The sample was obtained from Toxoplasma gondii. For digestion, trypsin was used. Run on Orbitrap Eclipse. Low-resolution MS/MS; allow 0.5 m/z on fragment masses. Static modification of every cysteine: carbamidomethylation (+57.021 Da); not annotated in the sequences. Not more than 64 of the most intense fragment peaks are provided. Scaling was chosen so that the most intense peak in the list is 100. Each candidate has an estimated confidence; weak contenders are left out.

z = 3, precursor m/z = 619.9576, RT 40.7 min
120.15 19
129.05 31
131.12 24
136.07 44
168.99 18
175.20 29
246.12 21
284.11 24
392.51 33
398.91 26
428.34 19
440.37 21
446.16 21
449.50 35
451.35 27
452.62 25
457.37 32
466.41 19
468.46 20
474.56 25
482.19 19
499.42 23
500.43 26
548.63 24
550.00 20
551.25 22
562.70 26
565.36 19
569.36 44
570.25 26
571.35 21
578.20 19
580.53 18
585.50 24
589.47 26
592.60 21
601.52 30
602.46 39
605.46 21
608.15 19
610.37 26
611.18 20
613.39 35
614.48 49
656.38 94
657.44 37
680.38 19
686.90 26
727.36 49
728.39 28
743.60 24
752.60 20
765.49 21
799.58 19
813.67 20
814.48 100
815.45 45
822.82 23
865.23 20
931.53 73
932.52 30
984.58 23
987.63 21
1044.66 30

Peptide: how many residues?
17 residues in total.

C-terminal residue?
R = arginine.

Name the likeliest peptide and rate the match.
KGSLAQCEGLSASSFCR
Confidence: very strong, 99%

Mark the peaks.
{"y7": 814.48, "y5": 656.38, "b9": 931.53, "y6": 727.36, "y7 iso1": 815.45, "y4": 569.36, "y5 iso1": 657.44, "b5": 457.37, "b10": 1044.66, "b9 iso1": 932.52, "y1": 175.20, "b6": 585.50, "y9": 984.58, "b5-NH3": 440.37, "F immonium": 120.15, "y3": 482.19, "b9++": 466.41}

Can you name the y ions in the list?
y1, y3, y4, y5, y6, y7 and y9.

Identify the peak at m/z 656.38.
m/z 656.38 = y5; the last 5 residues (SSFCR), charge 1+.

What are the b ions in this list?
b5, b6, b9 and b10.

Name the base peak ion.
The signal at m/z 814.48 is annotated y7: the last 7 residues (SASSFCR), charge 1+.